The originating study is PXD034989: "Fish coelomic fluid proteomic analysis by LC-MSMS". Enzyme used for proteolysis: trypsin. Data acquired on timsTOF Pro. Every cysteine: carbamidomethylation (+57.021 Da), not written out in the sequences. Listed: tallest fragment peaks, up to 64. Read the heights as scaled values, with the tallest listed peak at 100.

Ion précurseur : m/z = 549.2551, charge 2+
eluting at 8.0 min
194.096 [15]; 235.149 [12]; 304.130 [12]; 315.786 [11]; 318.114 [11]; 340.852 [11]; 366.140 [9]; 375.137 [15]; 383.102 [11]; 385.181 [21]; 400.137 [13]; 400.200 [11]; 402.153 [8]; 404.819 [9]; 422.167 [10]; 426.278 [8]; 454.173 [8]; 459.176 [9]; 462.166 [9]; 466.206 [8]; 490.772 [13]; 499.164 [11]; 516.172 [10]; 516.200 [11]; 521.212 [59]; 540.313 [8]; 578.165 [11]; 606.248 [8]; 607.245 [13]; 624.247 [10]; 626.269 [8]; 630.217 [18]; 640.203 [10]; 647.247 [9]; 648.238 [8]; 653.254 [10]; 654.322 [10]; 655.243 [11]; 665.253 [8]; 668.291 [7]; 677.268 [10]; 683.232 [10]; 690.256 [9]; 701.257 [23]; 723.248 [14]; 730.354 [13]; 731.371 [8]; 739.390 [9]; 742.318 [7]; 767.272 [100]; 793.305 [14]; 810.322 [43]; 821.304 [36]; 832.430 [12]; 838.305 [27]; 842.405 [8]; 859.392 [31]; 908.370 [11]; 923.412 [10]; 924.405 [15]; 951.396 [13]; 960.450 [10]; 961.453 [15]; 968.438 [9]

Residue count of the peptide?
Peptide length = 9 residues.

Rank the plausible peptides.
- HTEHM[Oxidation]DALK (high, 95%)

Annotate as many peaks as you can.
y6+: 730.35
y7+: 859.39
y8+: 960.45
b6+: 767.27
b7+: 838.31
b8+: 951.40
b6-H2O++: 375.14

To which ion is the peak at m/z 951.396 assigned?
The annotation at m/z 951.396 is b8+, which stands for the first 8 residues (HTEHMDAL), charge 1+.

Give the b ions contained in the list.
b6, b7 and b8.

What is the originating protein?
Apolipoprotein A-Ib (apoa1b, A0A8C9ZIM2, Sander lucioperca), residues 148 to 156.